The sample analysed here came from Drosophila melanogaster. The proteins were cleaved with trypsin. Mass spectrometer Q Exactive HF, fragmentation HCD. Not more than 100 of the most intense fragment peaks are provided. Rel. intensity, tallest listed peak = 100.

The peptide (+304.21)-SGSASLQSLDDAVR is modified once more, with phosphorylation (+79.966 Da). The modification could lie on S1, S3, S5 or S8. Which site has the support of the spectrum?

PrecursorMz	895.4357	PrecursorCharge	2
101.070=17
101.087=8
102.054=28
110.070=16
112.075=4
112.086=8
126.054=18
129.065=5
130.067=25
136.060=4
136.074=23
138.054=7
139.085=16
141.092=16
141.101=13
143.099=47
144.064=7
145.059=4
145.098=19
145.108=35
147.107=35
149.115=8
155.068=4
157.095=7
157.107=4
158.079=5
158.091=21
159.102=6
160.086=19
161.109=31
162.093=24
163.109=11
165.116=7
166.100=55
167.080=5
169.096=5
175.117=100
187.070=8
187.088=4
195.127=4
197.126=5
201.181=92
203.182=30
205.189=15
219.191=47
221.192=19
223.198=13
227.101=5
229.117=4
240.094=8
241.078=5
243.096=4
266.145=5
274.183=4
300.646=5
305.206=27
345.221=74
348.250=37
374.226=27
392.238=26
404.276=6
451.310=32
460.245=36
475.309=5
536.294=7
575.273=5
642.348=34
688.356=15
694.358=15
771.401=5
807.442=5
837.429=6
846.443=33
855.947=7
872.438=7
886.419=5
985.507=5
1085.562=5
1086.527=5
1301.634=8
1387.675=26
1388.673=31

The position is S8, as in (+304.21)-SGSASLQS(+79.97)LDDAVR. On the basis of b5 at 694.358 and b6 at 807.442, the site that fits is S8, not S5. Fits S8, not S3: b3 at 536.294, b5 at 694.358 and b6 at 807.442. A modification at S8 accounts for b1 at 392.238, b3 at 536.294 and b5 at 694.358, whereas one at S1 does not.

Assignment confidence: 0.95
Fragment matches:
- 175.117: y1
- 274.183: y2
- 345.221: y3
- 460.245: y4
- 575.273: y5
- 688.356: y6
- 392.238: b1
- 536.294: b3
- 694.358: b5
- 807.442: b6
- 157.107: y1-H2O
- 158.091: y1-NH3
- 1085.562: y10-H3PO4
- 846.443: prec-H3PO4++
- 886.419: prec-H2O++
- 101.070: imm. Q
- 112.086: imm. R-NH3